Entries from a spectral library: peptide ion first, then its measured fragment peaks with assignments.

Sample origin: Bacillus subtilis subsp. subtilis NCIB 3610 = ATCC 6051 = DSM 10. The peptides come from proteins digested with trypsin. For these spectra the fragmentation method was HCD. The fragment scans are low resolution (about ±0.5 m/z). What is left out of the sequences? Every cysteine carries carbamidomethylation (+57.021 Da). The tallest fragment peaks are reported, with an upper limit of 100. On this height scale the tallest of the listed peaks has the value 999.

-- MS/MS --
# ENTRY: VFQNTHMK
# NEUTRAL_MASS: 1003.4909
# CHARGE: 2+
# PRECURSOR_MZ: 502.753
m/z	Rel. Int.	assignment
218.46	40
219.11	999	a2
220.09	106
226.17	159
227.18	30
228.13	33
239.17	55
243.09	79
244.09	91
246.17	39
247.21	253	b2
248.02	33
258.22	47
259.07	60
260.15	67	y2-H2O
261.13	88	y2-NH3
264.12	30
269.16	50
276.16	190
278.13	206	y2
288.25	34
291.12	39
299.04	43
300.23	48
301.08	43
302.18	34
317.23	34
326.24	41
333.16	57
344.18	71
345.11	30
353.13	108
354.12	35
357.19	91	b3-H2O
363.07	42
371.01	366
374.20	37
375.16	52	b3
379.78	82	y6++
385.66	79
390.29	30
408.97	36
415.21	245	y3
416.19	39	y3 M+1
417.46	54
418.21	30
426.37	39
430.97	37
435.01	30
435.94	260
437.06	31
438.06	40
439.07	56
440.15	35
441.19	37
444.19	70
445.37	134
453.32	608	y7++
459.23	115
462.60	82
463.25	35
464.19	158
467.20	51
468.19	42
471.28	55	b4-H2O
475.17	35
481.07	53
484.14	109
485.22	479
486.28	153
494.16	179
497.97	33
516.20	132	y4
517.11	33	y4 M+1
536.14	31
545.26	55
594.10	49
595.14	66
596.03	34
612.16	97
613.17	110
616.21	31
628.17	41
630.24	489	y5
631.30	104	y5 M+1
697.17	34
709.07	33
723.28	58
724.32	68
740.26	192
741.20	479
742.26	155
758.21	681	y6
759.27	282	y6 M+1
779.24	82
780.21	38
870.36	31
888.22	60
905.39	421	y7
906.64	207
P(correct): 0.99

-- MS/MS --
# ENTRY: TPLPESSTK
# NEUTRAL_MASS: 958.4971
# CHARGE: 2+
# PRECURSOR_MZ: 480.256
m/z	Rel. Int.	assignment
204.18	26
211.11	105
212.02	14
215.22	15
218.17	12
221.13	275
221.98	11
227.21	33
235.08	10
238.14	13
239.13	11
240.13	12
242.13	77
243.16	20
248.16	30	y2
249.14	17
250.05	17
254.19	11
258.24	12
260.18	441
268.18	17
282.21	15
289.16	58
293.34	10
294.23	49	b3-H2O
295.11	12
296.14	12
299.14	47
306.21	12
310.20	18
312.15	147	b3
313.07	14
314.11	29
316.14	24
317.26	416
321.13	18
324.77	158	y6++
334.13	117
335.06	32
341.08	18
349.09	16
350.19	12
351.17	11
352.18	37
358.18	11
366.81	59
375.84	17
379.12	21
381.32	72
383.15	19
384.15	11
401.27	23
402.21	24
404.10	16
409.12	10
421.66	17
422.31	84	y4
423.25	21	y4 M+1
429.89	160	y8++
431.25	14
435.43	17
437.17	40
444.25	16
445.19	30
448.25	10
449.24	12
452.22	26
453.62	13
459.08	18
462.23	124
463.22	22
466.09	24
471.20	41
471.93	33
484.12	28
502.16	15
505.07	21
520.07	18
533.33	15
546.14	16
551.14	50	y5
574.21	17
612.23	15
630.16	50	y6-H2O
631.31	23
634.25	47
648.21	999	y6
649.24	165	y6 M+1
650.13	14
672.30	12
743.30	14
744.20	13
761.23	221	y7
762.31	56	y7 M+1
775.50	18
813.24	24	b8
831.32	12
858.29	51	y8
859.23	24	y8 M+1
861.25	15
P(correct): 0.99

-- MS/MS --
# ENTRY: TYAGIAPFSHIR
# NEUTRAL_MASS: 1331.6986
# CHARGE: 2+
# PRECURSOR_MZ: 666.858
m/z	Rel. Int.	assignment
206.96	131
215.11	116
217.15	85
221.12	99
225.05	159
235.08	159
237.09	999	a2
238.04	173
240.13	86
241.11	102
242.10	245
244.24	100
245.01	91
247.18	87
249.12	122
252.17	103
257.07	127
260.13	99
262.21	102
265.14	576	b2
268.06	87
272.06	84
279.04	85
284.21	89
285.09	125
288.13	110	y2
292.16	120
294.15	101
301.10	100
312.12	99
313.22	85
318.00	145	b3-H2O
319.22	91
325.11	150
330.10	86
333.25	84
336.21	176	b3
341.94	88
346.04	102
351.19	98
353.04	86
360.21	115
362.26	84
373.03	86
375.13	129	b4-H2O
377.15	97
379.01	222
393.06	210	b4
396.24	107
403.08	87
414.14	159
433.01	96
447.27	101
449.15	115
453.21	116
475.10	88
476.14	87
478.12	164	a5
484.86	91
488.23	91	b5-H2O
512.14	113	y4
520.38	133
521.27	94
529.24	112
530.25	88
531.28	84
532.28	132
533.53	115
535.06	169
550.15	85
551.06	120
554.16	83
558.24	118
559.22	122	b6-H2O
566.37	127
570.65	119
603.14	207
621.08	94
622.93	83
631.16	110
639.21	186
640.14	90
649.21	281
650.34	154
659.11	149	y5
756.28	931	y6
757.41	374	y6 M+1
761.48	92
763.31	91
827.39	582	y7
828.42	340	y7 M+1
924.30	122
926.45	92
940.47	100	y8
997.38	311	y9
998.27	127	y9 M+1
1040.33	129
1041.54	181
1068.65	451	y10
1069.60	142	y10 M+1
P(correct): 0.99

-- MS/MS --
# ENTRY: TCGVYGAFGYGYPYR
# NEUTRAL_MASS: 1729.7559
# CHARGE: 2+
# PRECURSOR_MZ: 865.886
m/z	Rel. Int.	assignment
210.13	82
218.12	116
219.04	23
221.17	45
227.10	124
228.11	573
228.97	51
232.99	44
234.09	125	a2
235.11	48
244.09	32	b2-H2O
245.08	31
247.13	26
254.19	50
258.17	26
261.07	41
262.12	575	b2
263.13	41
265.11	23
275.09	37
278.20	36
288.08	23
289.17	93
292.29	38
301.16	87	b3-H2O
317.17	266
318.07	29
319.13	999	b3
320.11	100
321.18	48
338.30	33	y2
339.16	22
345.10	37
346.13	37
349.12	33
365.11	25
372.08	47
373.11	32
375.14	65
383.07	28
390.23	420	a4
391.22	65
400.11	74	b4-H2O
403.19	24
407.14	27
411.12	23
413.13	24
417.44	71
418.20	487	b4
419.15	69	b4 M+1
420.16	32
421.11	24
435.18	427	y3
436.10	81	y3 M+1
437.08	34
444.23	23
447.12	33
448.11	24
451.17	24
457.11	23
475.07	23
480.14	35
481.98	29
496.17	22
508.16	32
509.17	23
528.15	32
535.12	24
536.13	65
538.07	28
546.28	33
553.20	63	a5
563.14	68	b5-H2O
581.19	58	b5
591.94	31
598.17	78
599.24	25
607.34	22
610.11	23
614.06	35
620.16	52	b6-H2O
638.16	41	b6
655.19	256	y5
656.14	55	y5 M+1
691.14	45
698.12	24
818.34	119	y6
819.36	34	y6 M+1
838.43	35
857.07	21
858.32	29	y7-NH3
875.33	475	y7
876.44	99	y7 M+1
1022.44	472	y8
1023.41	148	y8 M+1
1024.26	25
1093.54	231	y9
1094.52	73	y9 M+1
1150.54	916	y10
1151.65	383	y10 M+1
P(correct): 0.99